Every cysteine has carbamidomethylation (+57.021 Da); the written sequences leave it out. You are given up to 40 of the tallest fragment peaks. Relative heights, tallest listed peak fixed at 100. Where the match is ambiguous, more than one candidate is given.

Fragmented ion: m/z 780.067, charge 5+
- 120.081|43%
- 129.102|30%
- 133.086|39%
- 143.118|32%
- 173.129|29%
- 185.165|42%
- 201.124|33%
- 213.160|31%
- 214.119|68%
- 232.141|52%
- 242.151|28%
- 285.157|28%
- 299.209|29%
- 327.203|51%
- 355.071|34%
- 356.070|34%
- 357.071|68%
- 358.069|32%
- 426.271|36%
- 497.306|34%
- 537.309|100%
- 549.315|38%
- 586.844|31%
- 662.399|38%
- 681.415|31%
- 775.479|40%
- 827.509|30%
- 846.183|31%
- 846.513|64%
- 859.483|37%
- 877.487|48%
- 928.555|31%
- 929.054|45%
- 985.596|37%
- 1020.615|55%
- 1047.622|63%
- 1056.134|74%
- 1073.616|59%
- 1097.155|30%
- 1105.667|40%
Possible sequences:
1. LQAHVLGGTLTVAVGGVLVAALLVFTVALLVRGRGAGNGR | 90%
Monoisotopic mass: 3895.3000 Da; Intensity explained: 70%; Source protein: Leucine-rich repeat and fibronectin type-III domain-containing protein 4 (LRFN4, Q6PJG9); Position in protein: 509-548; Order not fixed by the main ion series: L1-Q2, A3-V5, G7-T9, L10-V14, G15-L18, A21-L22, L23-N38, G39-R40
Matched peaks:
- 120.081|43% immonium F
- 129.102|30% ?
- 133.086|39% ?
- 143.118|32% ?
- 173.129|29% internal TV-28
- 185.165|42% internal VL-28
- 201.124|33% internal TV
- 213.160|31% internal VL
- 214.119|68% internal VGG
- 232.141|52% y2
- 242.151|28% b2
- 285.157|28% internal AVGG
- 299.209|29% ?
- 327.203|51% internal VLGG
- 355.071|34% ?
- 356.070|34% ?
- 357.071|68% ?
- 358.069|32% ?
- 426.271|36% ?
- 497.306|34% ?
- 537.309|100% b11-18^2
- 549.315|38% b5
- 586.844|31% b12-18^2
- 662.399|38% b6
- 681.415|31% ?
- 775.479|40% ?
- 827.509|30% ?
- 846.183|31% y26^3
- 846.513|64% y26^3+i
- 859.483|37% b9-18
- 877.487|48% b9
- 928.555|31% y18^2
- 929.054|45% b20^2
- 985.596|37% ?
- 1020.615|55% y20^2
- 1047.622|63% y21-17^2
- 1056.134|74% y21^2
- 1073.616|59% b11-18
- 1097.155|30% y22-17^2
- 1105.667|40% y22^2

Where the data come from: The sample comes from Homo sapiens. Fragmentation: HCD.